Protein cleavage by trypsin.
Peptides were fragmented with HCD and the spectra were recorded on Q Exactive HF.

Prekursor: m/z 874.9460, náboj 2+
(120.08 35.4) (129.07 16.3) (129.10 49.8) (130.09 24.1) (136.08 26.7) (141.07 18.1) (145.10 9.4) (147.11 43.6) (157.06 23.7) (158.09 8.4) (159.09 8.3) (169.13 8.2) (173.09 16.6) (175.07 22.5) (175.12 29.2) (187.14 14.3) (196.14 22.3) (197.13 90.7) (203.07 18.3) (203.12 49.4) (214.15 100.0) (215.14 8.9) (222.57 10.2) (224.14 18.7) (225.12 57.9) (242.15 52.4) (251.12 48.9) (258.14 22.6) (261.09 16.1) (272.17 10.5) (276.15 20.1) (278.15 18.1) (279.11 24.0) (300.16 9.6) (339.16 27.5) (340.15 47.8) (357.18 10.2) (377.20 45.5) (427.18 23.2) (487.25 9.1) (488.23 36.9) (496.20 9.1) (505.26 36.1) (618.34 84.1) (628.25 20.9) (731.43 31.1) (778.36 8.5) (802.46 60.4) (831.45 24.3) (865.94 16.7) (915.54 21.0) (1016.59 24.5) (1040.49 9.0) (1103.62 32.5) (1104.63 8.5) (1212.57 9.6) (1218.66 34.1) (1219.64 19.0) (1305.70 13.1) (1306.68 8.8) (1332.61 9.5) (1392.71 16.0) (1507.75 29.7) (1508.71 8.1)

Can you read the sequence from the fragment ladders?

Precursor m/z 874.9460 at 2+ works out to 1747.877 Da neutral mass.

The y-ion series, read from the C-terminus, with a start of 19.018 (water plus a proton):
y1 147.11: +128.09 = K
y2 276.15: +129.04 = E
y3 377.20: +101.05 = T
y4 505.26: +128.06 = Q
y5 618.34: +113.08 = L/I
y6 731.43: +113.09 = L/I
y7 802.46: +71.03 = A
y8 915.54: +113.08 = L/I
y9 1016.59: +101.05 = T
y10 1103.62: +87.03 = S
y11 1218.66: +115.04 = tentatively D
y12 1305.70: +87.04 = S
y14 1507.75: +202.05 = a gap that fits D + S (order open)
Final y -> MH+: 241.13 = a gap that fits L/I + Q (order open)

Stepping through the b ions from the N-terminus, beginning from a proton (1.007):
b2 242.15: +241.14 = a gap that fits L/I + Q (order open)
b3 357.18: +115.03 = D

From b 357.18, y 1305.70 and the neutral mass: 87.01 = S

Reading, N- to C-terminus: [241.14]DSS[115.04]STLALLQTEK (unresolved stretches are given as masses). Leu and Ile weigh the same, so both are written L.

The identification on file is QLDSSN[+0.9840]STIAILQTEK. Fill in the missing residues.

QL weighs 241.143, for the gap of 241.14.
N[+0.9840] weighs 115.027, for the gap of 115.04.
Whole peptide: calculated 1747.884 Da, measured 1747.877.

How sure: 99%
Matched peaks: 147.11: y_1; 276.15: y_2; 377.20: y_3; 505.26: y_4; 618.34: y_5; 731.43: y_6; 802.46: y_7; 915.54: y_8; 1016.59: y_9; 1103.62: y_10; 1218.66: y_11; 1305.70: y_12; 1392.71: y_13; 1507.75: y_14; 242.15: b_2; 357.18: b_3; 129.10: y_1-H2O; 130.09: y_1-NH3; 258.14: y_2-H2O; 487.25: y_4-H2O; 488.23: y_4-NH3; 224.14: b_2-H2O; 225.12: b_2-NH3; 339.16: b_3-H2O; 340.15: b_3-NH3; 427.18: b_4-NH3; 628.25: b_6-H2O; 214.15: a_2; 865.94: p-H2O^2; 157.06: int. SS-H2O; 175.07: int. SS; 187.14: int. TI-CO; 197.13: int. TI-H2O; 203.07: int. DS; 215.14: int. TI